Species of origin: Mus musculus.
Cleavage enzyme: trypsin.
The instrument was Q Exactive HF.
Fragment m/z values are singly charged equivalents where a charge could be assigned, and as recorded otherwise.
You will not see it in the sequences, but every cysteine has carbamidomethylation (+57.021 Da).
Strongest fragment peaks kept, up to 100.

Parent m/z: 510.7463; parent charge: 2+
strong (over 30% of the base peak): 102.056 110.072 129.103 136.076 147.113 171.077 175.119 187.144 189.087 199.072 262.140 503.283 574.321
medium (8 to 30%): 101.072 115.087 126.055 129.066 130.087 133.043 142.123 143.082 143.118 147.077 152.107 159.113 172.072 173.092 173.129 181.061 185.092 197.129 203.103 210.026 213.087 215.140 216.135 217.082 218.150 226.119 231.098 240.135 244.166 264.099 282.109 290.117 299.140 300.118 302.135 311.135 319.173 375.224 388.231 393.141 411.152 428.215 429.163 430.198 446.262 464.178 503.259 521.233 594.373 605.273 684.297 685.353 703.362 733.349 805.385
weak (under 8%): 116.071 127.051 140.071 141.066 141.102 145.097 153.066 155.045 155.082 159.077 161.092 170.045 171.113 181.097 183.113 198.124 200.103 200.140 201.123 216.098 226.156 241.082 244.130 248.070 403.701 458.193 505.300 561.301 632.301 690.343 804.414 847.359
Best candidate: ESTEAGALDK
Est. probability: 99%
Mods: none; Calculated monoisotopic mass: 1019.4771 Da; Precursor mass error: +0.9 ppm; Bonds covered: 8 of 9; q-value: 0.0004; Source protein: Cullin-7 (Cul7, Q8VE73); Precursor neutral mass: 1019.478 Da
Ions assigned:
147.113	y1 +K
262.140	y2 +D
375.224	y3 +L
446.262	y4 +A
503.283	y5 +G
574.321	y6 +A
703.362	y7 +E
804.414	y8 +T
217.082	b2 +ES
129.103	y1-H2O
130.087	y1-NH3
244.130	y2-H2O
685.353	y7-H2O
199.072	b2-H2O
300.118	b3-H2O
429.163	b4-H2O
102.056	a1
189.087	a2
200.103	internal AGA
302.135	internal TEA